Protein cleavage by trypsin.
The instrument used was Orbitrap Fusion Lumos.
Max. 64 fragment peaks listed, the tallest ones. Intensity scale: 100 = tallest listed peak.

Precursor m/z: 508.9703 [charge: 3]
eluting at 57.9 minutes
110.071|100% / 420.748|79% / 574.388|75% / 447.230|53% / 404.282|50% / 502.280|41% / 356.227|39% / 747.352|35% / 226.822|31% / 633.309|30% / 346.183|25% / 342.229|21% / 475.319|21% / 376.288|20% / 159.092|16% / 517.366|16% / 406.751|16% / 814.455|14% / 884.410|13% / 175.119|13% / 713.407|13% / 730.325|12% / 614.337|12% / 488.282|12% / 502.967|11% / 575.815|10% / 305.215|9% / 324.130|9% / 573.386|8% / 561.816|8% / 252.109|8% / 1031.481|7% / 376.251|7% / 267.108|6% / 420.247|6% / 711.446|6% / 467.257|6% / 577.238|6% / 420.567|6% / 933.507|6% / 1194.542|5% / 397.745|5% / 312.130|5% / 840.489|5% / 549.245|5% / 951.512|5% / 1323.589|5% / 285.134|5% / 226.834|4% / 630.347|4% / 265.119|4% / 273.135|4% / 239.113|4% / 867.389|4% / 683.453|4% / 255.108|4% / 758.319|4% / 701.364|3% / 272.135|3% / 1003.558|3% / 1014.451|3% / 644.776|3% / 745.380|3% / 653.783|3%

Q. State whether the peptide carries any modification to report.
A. Yes, list a TMTpro tag on the N-terminus.

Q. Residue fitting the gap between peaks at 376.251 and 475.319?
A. Observed 99.068, residue mass 99.068, matched to valine (V).

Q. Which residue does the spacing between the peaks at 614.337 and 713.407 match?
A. Here the gap is 99.070, a match for valine (V) with its residue mass of 99.068.

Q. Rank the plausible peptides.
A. [TMTpro]-AVVHTVGPVWR
Est. probability: 99%

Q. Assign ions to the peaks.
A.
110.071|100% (imm H) / 420.748|79% (unassigned) / 574.388|75% (b3) / 447.230|53% (unassigned) / 404.282|50% (unassigned) / 502.280|41% (unassigned) / 356.227|39% (b4^2) / 747.352|35% (unassigned) / 226.822|31% (unassigned) / 633.309|30% (unassigned) / 346.183|25% (unassigned) / 342.229|21% (unassigned) / 475.319|21% (b2) / 376.288|20% (unassigned) / 159.092|16% (imm W) / 517.366|16% (unassigned) / 406.751|16% (b5^2) / 814.455|14% (y7) / 884.410|13% (unassigned) / 175.119|13% (y1) / 713.407|13% (y6) / 730.325|12% (unassigned) / 614.337|12% (y5) / 488.282|12% (unassigned) / 502.967|11% (parent-H2O^3) / 575.815|10% (unassigned) / 305.215|9% (intact tag) / 324.130|9% (unassigned) / 573.386|8% (unassigned) / 561.816|8% (unassigned) / 252.109|8% (unassigned) / 1031.481|7% (unassigned) / 376.251|7% (b1) / 267.108|6% (unassigned) / 420.247|6% (unassigned) / 711.446|6% (b4) / 467.257|6% (y8-H2O^2) / 577.238|6% (unassigned) / 420.567|6% (unassigned) / 933.507|6% (y8-H2O) / 1194.542|5% (unassigned) / 397.745|5% (b5-H2O^2) / 312.130|5% (unassigned) / 840.489|5% (unassigned) / 549.245|5% (unassigned) / 951.512|5% (y8) / 1323.589|5% (unassigned) / 285.134|5% (unassigned) / 226.834|4% (unassigned) / 630.347|4% (unassigned) / 265.119|4% (unassigned) / 273.135|4% (unassigned) / 239.113|4% (unassigned) / 867.389|4% (unassigned) / 683.453|4% (a4) / 255.108|4% (unassigned) / 758.319|4% (unassigned) / 701.364|3% (unassigned) / 272.135|3% (unassigned) / 1003.558|3% (unassigned) / 1014.451|3% (unassigned) / 644.776|3% (unassigned) / 745.380|3% (unassigned) / 653.783|3% (unassigned)
Looks chimeric with: [TMTpro]-VIGHEYFHNWTGNR (4+), giving 346.183 = y3, 447.230 = y4, 517.366 = b2, 633.309 = y5, 747.352 = y6, 840.489 = b5, 884.410 = y7, 1003.558 = b6, 1031.481 = y8, 1194.542 = y9, 1323.589 = y10